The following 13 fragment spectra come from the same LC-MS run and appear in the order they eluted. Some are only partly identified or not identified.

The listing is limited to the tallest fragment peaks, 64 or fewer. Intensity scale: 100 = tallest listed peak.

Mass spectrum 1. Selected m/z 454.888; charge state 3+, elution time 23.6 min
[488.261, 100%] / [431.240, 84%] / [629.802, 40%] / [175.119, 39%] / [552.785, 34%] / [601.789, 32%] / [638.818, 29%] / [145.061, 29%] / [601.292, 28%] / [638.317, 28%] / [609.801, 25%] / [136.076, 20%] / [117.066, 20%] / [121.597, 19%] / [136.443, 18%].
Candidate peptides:
  SGNENSFQRPAR (prob. 99%)
PTMs: none
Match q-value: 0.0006
Protein: RRM domain-containing protein (LOC544064, A0A3Q7EVB2)
Order taken from the database: S6-A11
Fragment ions: 175.119 is y(1), 431.240 is y(7)²⁺, 488.261 is y(8)²⁺, 552.785 is y(9)²⁺, 609.801 is y(10)²⁺, 638.317 is y(11)²⁺, 145.061 is b(2), 601.292 is y(10)-NH3²⁺, 629.802 is y(11)-NH3²⁺, 117.066 is a(2), 601.789 is y(10)-NH3²⁺ isotope, 638.818 is y(11)²⁺ isotope

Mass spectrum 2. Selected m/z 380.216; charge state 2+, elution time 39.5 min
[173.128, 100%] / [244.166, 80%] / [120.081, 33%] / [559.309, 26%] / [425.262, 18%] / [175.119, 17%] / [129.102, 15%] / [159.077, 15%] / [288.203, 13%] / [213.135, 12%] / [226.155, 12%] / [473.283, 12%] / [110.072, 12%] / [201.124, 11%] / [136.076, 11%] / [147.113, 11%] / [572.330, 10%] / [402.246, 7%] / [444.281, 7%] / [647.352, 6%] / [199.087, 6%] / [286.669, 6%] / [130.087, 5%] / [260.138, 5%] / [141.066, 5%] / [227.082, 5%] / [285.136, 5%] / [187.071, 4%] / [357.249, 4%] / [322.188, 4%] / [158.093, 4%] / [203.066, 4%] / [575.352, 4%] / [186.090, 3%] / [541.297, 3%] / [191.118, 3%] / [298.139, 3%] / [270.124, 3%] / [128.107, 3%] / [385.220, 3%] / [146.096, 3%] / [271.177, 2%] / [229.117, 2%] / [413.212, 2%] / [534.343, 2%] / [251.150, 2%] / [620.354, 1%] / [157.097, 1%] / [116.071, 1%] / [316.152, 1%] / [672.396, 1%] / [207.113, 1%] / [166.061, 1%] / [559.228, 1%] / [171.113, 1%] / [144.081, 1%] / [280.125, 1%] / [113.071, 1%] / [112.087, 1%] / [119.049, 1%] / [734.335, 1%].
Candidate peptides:
  SLDSLPK (prob. 99%)
PTMs: none
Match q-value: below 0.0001
Protein: Protein RETICULATA-RELATED 4, chloroplastic (LOC101245023, A0A3Q7IY58)
Order taken from the database: none
Fragment ions: 147.113 is y(1), 244.166 is y(2), 357.249 is y(3), 444.281 is y(4), 559.309 is y(5), 672.396 is y(6), 201.124 is b(2), 316.152 is b(3), 129.102 is y(1)-H2O, 130.087 is y(1)-NH3, 226.155 is y(2)-H2O, 541.297 is y(5)-H2O, 298.139 is b(3)-H2O, 173.128 is a(2), 203.066 is int DS, 229.117 is int LD

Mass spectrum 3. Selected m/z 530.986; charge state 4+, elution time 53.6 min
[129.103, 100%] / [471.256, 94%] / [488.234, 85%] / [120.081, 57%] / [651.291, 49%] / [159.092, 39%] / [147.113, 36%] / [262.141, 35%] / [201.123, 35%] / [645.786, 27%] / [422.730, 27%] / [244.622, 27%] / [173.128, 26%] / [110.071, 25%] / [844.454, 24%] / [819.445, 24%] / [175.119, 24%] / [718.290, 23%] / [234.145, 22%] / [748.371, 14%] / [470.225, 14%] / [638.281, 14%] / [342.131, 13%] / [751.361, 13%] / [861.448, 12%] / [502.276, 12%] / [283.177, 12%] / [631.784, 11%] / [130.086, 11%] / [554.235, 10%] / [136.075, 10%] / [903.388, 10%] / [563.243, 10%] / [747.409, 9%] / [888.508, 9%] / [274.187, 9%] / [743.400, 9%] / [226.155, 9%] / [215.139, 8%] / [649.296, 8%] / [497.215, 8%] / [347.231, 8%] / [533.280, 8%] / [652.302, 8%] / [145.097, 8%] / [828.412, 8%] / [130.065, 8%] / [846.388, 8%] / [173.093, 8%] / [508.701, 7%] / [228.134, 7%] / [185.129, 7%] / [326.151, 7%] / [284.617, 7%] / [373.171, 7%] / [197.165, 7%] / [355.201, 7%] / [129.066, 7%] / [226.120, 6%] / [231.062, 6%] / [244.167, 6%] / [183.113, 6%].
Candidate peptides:
  KPEDWDDKEFIDDPEDK (prob. 99%)
PTMs: none
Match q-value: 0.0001
Protein: Calreticulin (A0A3Q7ENN1)
Order taken from the database: K1-P2, W5-F10, P14-E15
Fragment ions: 147.113 is y(1), 262.141 is y(2), 488.234 is y(4), 244.622 is y(4)²⁺, 718.290 is y(6), 226.155 is b(2), 355.201 is b(3), 470.225 is b(4), 645.786 is b(10)²⁺, 129.103 is y(1)-H2O, 130.086 is y(1)-NH3, 373.171 is y(3)-H2O, 563.243 is b(9)-H2O²⁺, 342.131 is int PED, 120.081 is F immonium, 159.092 is W immonium

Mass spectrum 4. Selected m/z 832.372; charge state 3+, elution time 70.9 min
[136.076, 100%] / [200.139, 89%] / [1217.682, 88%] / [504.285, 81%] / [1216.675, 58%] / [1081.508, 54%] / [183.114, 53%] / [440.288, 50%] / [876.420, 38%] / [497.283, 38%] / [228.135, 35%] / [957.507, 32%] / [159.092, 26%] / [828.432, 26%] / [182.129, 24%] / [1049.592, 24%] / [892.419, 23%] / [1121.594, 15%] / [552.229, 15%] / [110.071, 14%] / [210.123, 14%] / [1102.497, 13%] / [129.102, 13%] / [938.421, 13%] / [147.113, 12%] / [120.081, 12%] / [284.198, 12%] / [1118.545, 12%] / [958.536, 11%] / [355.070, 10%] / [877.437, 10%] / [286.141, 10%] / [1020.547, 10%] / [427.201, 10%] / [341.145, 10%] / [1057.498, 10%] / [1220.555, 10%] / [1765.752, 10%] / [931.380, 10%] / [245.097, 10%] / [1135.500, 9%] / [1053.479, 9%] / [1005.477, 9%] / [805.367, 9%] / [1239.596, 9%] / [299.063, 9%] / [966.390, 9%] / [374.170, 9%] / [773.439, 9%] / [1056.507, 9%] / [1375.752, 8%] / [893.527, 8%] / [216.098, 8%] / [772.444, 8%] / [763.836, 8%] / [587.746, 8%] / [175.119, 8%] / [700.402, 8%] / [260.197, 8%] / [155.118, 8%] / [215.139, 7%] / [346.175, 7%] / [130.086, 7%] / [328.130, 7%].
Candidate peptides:
  QVYGGDGGSYHAWC(cam)PNELPM(ox)LK (prob. 90%)
PTMs: carbamidomethylation on C14 and oxidation on M20
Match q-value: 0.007
Protein: Cupin type-1 domain-containing protein (LOC101264181, A0A3Q7JQU3)
Order taken from the database: Q1-V2, Y3-D6, G7-C14, P15-L18, P19-M20
Fragment ions: 147.113 is y(1), 260.197 is y(2), 504.285 is y(4), 957.507 is y(8), 938.421 is y(16)²⁺, 228.135 is b(2), 129.102 is y(1)-H2O, 130.086 is y(1)-NH3, 440.288 is y(4)-CH4SO, 210.123 is b(2)-H2O, 374.170 is b(3)-NH3, 966.390 is b(10)-H2O, 552.229 is b(11)-H2O²⁺, 587.746 is b(12)-H2O²⁺, 200.139 is a(2), 341.145 is int PNE, 110.071 is H immonium, 136.076 is Y immonium, 159.092 is W immonium

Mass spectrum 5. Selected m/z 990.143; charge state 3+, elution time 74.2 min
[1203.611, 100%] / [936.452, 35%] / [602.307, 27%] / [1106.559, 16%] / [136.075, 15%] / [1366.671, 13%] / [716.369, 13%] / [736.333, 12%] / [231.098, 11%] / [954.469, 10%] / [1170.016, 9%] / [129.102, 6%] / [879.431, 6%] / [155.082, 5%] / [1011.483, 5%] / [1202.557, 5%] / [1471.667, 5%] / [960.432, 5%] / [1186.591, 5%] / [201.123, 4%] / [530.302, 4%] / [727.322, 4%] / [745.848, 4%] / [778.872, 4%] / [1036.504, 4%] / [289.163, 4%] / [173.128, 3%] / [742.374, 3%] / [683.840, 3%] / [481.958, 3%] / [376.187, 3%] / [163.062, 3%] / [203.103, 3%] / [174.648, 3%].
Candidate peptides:
  TESDGGIKGDIEEGTLYPGLGYGENQLR (prob. 90%)
PTMs: none
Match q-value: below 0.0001
Protein: BI1-like protein (A0A3Q7EI70)
Order taken from the database: T1-E2, S3-D10, I11-E12, E13-L16, G19-L20, G23-E24, N25-R28
Fragment ions: 530.302 is y(4), 716.369 is y(6), 879.431 is y(7), 936.452 is y(8), 1106.559 is y(10), 1203.611 is y(11), 602.307 is y(11)²⁺, 1366.671 is y(12), 683.840 is y(12)²⁺, 231.098 is b(2), 960.432 is b(10), 1202.557 is b(12), 1186.591 is y(11)-NH3, 1471.667 is b(15)-H2O, 736.333 is b(15)-H2O²⁺, 1036.504 is b(21)-H2O²⁺, 203.103 is a(2), 155.082 is int PG, 136.075 is Y immonium

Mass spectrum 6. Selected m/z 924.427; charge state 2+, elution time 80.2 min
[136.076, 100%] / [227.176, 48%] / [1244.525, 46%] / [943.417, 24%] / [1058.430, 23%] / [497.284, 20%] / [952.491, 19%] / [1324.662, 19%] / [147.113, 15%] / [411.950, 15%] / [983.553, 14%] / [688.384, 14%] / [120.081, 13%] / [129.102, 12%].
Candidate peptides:
  LLETFWDTDDDAPGPR (prob. 90%)
PTMs: none
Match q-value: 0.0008
Order taken from the database: E3-F5, T8-D11, A12-R16
Fragment ions: 497.284 is y(5), 943.417 is y(9), 1058.430 is y(10), 1244.525 is y(11), 227.176 is b(2), 120.081 is F immonium

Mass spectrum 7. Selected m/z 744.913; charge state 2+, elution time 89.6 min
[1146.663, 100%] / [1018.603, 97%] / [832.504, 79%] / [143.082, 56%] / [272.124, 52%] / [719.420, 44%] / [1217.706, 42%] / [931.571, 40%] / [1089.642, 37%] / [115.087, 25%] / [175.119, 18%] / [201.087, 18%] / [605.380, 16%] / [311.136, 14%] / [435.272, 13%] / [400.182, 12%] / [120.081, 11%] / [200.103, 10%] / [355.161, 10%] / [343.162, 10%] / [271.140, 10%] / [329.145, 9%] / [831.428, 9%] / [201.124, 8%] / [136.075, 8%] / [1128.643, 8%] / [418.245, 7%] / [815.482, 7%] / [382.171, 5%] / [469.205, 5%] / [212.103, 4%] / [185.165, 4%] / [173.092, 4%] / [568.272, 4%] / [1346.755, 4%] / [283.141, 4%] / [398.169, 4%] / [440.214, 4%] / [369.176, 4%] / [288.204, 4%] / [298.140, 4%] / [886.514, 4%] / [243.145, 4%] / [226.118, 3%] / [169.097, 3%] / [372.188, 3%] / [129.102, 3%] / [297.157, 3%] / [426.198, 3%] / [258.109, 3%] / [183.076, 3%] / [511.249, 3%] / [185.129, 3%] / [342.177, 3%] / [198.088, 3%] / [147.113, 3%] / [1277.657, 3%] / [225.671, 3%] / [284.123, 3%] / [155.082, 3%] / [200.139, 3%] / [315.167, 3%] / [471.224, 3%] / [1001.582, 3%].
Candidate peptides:
  AAEAGASVLNGLFLR (prob. 99%)
PTMs: none
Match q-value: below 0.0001
Order taken from the database: G11-L12
Fragment ions: 175.119 is y(1), 288.204 is y(2), 435.272 is y(3), 605.380 is y(5), 719.420 is y(6), 832.504 is y(7), 931.571 is y(8), 1018.603 is y(9), 1089.642 is y(10), 1146.663 is y(11), 1217.706 is y(12), 1346.755 is y(13), 143.082 is b(2), 272.124 is b(3), 343.162 is b(4), 400.182 is b(5), 471.224 is b(6), 418.245 is y(3)-NH3, 815.482 is y(7)-NH3, 1001.582 is y(9)-NH3, 1128.643 is y(11)-H2O, 382.171 is b(5)-H2O, 115.087 is a(2), 315.167 is a(4), 372.188 is a(5), 173.092 is int AE-CO, 183.076 is int AE-H2O, 200.103 is int AGA, 201.087 is int AE, 258.109 is int EAG, 329.145 is int AEAG, 120.081 is F immonium

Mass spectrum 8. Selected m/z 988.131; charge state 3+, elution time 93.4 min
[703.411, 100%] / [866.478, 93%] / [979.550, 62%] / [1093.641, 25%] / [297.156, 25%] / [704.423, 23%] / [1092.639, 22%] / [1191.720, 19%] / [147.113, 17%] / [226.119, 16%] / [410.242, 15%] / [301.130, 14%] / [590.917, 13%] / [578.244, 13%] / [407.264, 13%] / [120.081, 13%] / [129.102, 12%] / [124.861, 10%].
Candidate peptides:
  WNYDGSSTGQASGEDSEVILYPQAIFK (prob. 90%)
PTMs: none
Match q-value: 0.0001
Protein: Glutamine synthetase (LOC101261030, A0A3Q7GIP0)
Order taken from the database: W1-N2, Y3-E17, P22-A24, I25-F26
Fragment ions: 147.113 is y(1), 407.264 is y(3), 703.411 is y(6), 866.478 is y(7), 979.550 is y(8), 1092.639 is y(9), 1191.720 is y(10), 301.130 is b(2), 129.102 is y(1)-H2O, 226.119 is int PQ, 297.156 is int PQA, 410.242 is int PQAI, 120.081 is F immonium, 1093.641 is y(9) isotope

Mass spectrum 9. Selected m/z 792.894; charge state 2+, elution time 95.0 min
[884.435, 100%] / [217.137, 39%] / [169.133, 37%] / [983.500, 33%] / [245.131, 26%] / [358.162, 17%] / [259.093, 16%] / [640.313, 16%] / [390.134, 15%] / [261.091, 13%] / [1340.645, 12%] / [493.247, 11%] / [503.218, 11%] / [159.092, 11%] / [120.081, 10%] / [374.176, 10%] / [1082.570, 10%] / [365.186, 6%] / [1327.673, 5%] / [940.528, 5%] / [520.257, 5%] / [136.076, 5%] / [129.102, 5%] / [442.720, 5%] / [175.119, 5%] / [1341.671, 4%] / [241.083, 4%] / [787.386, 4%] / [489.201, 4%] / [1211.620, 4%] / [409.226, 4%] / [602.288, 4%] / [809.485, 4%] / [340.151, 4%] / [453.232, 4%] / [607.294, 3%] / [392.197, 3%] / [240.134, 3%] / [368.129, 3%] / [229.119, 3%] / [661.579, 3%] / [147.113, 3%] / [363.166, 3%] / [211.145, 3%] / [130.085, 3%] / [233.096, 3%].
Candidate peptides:
  LMEEVVPFFQSMK (prob. 99%)
PTMs: none
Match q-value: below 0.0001
Protein: UDP-arabinopyranose mutase (A0A3Q7G570)
Order taken from the database: L1-M2, S11-M12
Fragment ions: 147.113 is y(1), 365.186 is y(3), 493.247 is y(4), 640.313 is y(5), 787.386 is y(6), 884.435 is y(7), 442.720 is y(7)²⁺, 983.500 is y(8), 1082.570 is y(9), 1211.620 is y(10), 1340.645 is y(11), 245.131 is b(2), 374.176 is b(3), 503.218 is b(4), 602.288 is b(5), 129.102 is y(1)-H2O, 130.085 is y(1)-NH3, 217.137 is a(2), 229.119 is int EV, 233.096 is int ME-CO, 241.083 is int EE-H2O, 259.093 is int EE, 261.091 is int ME, 340.151 is int EEV-H2O, 358.162 is int EEV, 363.166 is int FQS, 390.134 is int MEE, 392.197 is int PFF, 489.201 is int MEEV, 520.257 is int PFFQ, 120.081 is F immonium

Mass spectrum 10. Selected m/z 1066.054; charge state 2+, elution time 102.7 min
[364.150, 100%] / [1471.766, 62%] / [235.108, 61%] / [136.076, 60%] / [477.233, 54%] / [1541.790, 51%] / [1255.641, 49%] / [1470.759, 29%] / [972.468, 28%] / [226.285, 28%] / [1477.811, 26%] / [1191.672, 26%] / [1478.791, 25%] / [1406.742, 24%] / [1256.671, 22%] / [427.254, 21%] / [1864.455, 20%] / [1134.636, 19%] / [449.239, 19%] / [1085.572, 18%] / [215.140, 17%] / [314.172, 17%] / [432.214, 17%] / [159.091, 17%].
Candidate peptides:
  YAEILASQGLLTTAM(ox)EYLK (prob. 90%)
PTMs: oxidation on M15
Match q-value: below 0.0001
Protein: Uncharacterized protein (LOC101261454, A0A3Q7EJU7)
Order taken from the database: Y1-A2, S7-Q8, G9-L10, T12-K19
Fragment ions: 972.468 is y(8), 1085.572 is y(9), 1255.641 is y(11), 1470.759 is y(13), 1541.790 is y(14), 235.108 is b(2), 364.150 is b(3), 477.233 is b(4), 1134.636 is y(10)-CH4SO, 449.239 is a(4), 215.140 is int LT, 314.172 is int AEI, 427.254 is int AEIL, 136.076 is Y immonium

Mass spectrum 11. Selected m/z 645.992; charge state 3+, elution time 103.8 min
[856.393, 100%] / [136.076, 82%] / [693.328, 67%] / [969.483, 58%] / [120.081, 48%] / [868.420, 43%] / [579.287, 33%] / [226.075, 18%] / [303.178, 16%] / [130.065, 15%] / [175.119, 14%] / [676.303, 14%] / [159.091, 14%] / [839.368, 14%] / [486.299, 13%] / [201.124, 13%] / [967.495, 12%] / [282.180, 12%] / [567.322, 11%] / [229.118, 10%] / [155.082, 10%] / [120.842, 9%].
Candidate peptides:
  VEGPIAWDVLYNFEQR (prob. 99%)
PTMs: none
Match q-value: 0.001
Protein: Phospholipase D (LOC101253987, A0A3Q7FSS0)
Order taken from the database: V1-E2, G3-A6, W7-D8, F13-E14
Fragment ions: 175.119 is y(1), 303.178 is y(2), 579.287 is y(4), 693.328 is y(5), 856.393 is y(6), 969.483 is y(7), 229.118 is b(2), 567.322 is b(6), 868.420 is b(8), 967.495 is b(9), 676.303 is y(5)-NH3, 839.368 is y(6)-NH3, 201.124 is a(2), 155.082 is int GP, 282.180 is int PIA, 120.081 is F immonium, 136.076 is Y immonium, 159.091 is W immonium

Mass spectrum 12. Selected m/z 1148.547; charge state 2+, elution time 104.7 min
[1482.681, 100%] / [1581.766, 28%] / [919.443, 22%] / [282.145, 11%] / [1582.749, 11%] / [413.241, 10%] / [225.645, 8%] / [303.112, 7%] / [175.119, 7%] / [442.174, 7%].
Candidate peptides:
  AAC(cam)PTTIVPFFGDQPFWGER (prob. 90%)
PTMs: carbamidomethylation on C3
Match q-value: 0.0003
Order taken from the database: A1-C3, P4-I7, P9-D13, Q14-E19
Fragment ions: 175.119 is y(1), 919.443 is y(7), 1482.681 is y(12), 1581.766 is y(13), 303.112 is b(3), 413.241 is int PTTI

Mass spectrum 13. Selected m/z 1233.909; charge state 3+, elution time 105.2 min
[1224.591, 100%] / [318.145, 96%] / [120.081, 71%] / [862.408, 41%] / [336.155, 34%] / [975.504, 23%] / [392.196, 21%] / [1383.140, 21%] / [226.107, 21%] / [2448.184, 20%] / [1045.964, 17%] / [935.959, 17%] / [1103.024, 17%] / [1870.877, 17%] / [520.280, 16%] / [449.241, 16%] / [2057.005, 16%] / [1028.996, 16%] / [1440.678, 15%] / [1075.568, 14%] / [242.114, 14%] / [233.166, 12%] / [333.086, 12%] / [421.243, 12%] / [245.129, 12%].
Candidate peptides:
  STFLASDVDGC(cam)VPFFWGTDSEGHLVLSDDADIVK (prob. 60%)
Fragment ions: 862.408 is y(8), 975.504 is y(9), 935.959 is y(18)²⁺, 2057.005 is y(19), 1028.996 is y(19)²⁺, 2448.184 is y(22), 1224.591 is y(22)²⁺, 336.155 is b(3), 449.241 is b(4), 520.280 is b(5), 318.145 is b(3)-H2O, 421.243 is a(4), 245.129 is int PF, 333.086 is int DGC(cam), 392.196 is int PFF, 120.081 is F immonium

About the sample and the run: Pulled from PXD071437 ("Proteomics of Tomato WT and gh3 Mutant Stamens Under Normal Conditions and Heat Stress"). The origin of the sample is Solanum lycopersicum. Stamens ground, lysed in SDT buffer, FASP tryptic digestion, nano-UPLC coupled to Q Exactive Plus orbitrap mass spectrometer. Digest: trypsin.